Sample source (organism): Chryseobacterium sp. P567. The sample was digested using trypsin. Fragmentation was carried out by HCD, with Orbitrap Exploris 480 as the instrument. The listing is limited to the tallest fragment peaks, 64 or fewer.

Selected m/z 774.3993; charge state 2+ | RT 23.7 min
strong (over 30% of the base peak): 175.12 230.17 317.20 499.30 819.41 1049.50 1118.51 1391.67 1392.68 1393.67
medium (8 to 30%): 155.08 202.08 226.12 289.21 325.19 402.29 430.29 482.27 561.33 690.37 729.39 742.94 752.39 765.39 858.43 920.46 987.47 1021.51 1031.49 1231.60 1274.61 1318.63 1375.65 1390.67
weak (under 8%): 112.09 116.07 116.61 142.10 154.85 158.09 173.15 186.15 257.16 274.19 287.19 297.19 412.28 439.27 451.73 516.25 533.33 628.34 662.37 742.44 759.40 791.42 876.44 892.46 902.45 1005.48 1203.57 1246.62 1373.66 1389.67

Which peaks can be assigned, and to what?
  175.12 y1
  274.19 y2
  499.30 y5
  628.34 y6
  729.39 y7
  858.43 y8
  987.47 y9
  1118.51 y10
  1231.60 y11
  317.20 b1
  430.29 b2
  561.33 b3
  690.37 b4
  819.41 b5
  920.46 b6
  1049.50 b7
  1203.57 b9
  1274.61 b10
  158.09 y1-NH3
  257.16 y2-NH3
  482.27 y5-NH3
  412.28 b2-H2O
  902.45 b6-H2O
  1031.49 b7-H2O
  289.21 a1
  402.29 a2
  533.33 a3
  662.37 a4
  791.42 a5
  892.46 a6
  1021.51 a7
  1246.62 a10
  765.39 prec-H2O 2+
  155.08 internal PG
  226.12 internal PGA
  325.19 internal PGAV
  112.09 immonium R-NH3
  230.17 whole tag

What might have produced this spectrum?
1. [+229.1629]-SIMEETEPGAVR | 99%

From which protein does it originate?
Ferritin-like domain-containing protein (EU348_22210, A0A411DTP0, Chryseobacterium indologenes), residues 114 to 125.

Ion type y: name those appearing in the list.
y1, y2, y5, y6, y7, y8, y9, y10 and y11.

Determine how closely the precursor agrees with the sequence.
Compared with the calculated m/z (774.4005), the error amounts to -1.5 ppm.